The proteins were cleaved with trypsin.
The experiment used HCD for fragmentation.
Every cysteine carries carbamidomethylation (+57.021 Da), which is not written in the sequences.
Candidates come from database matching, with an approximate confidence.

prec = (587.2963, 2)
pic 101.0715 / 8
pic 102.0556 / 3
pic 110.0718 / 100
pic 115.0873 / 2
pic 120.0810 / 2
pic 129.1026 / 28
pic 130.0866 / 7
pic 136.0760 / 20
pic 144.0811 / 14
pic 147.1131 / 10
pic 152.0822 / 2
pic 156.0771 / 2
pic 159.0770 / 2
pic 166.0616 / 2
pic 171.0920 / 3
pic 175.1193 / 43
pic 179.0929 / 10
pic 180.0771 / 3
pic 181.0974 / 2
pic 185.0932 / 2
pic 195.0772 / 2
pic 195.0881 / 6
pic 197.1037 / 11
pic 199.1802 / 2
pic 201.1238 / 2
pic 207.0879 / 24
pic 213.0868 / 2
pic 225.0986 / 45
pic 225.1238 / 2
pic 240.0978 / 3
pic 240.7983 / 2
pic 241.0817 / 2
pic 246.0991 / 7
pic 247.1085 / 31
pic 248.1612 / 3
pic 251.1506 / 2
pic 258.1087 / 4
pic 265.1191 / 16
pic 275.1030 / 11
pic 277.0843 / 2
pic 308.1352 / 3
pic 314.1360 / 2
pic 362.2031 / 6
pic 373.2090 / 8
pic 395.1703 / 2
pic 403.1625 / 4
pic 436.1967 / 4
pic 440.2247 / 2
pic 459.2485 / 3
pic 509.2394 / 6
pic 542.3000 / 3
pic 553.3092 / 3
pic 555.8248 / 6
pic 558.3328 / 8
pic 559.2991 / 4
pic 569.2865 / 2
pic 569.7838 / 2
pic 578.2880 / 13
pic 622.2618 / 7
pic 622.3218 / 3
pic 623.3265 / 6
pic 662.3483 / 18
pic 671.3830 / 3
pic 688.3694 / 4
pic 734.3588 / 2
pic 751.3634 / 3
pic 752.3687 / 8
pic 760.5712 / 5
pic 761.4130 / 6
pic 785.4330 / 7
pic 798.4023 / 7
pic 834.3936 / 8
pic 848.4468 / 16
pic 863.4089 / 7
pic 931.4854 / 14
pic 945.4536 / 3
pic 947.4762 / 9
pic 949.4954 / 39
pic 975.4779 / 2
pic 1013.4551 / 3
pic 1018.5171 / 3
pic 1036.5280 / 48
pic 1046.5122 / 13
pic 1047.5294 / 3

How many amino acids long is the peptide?
11 residues in total.

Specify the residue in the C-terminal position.
The residue is arginine (R).

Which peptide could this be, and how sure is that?
HSTSVSSLAER
P(correct): 0.99

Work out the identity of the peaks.
immonium E 102.06; immonium H 110.07; y1 175.12; a2 197.10; SL internal 201.12; b2-H2O 207.09; b2 225.10; b3-H2O 308.14; b4-H2O 395.17; parent-H2O^2 578.29; y6 662.35; y7 761.41; y8 848.45; y9-H2O 931.49; y9 949.50; y10-H2O 1018.52; y10 1036.53
Probably co-isolated: EYQELM(+15.99)NTK/2 at m/z 586.27, with y1 147.11; y2 248.16; y3 362.20; y4 509.24; y5 622.32; y6 751.36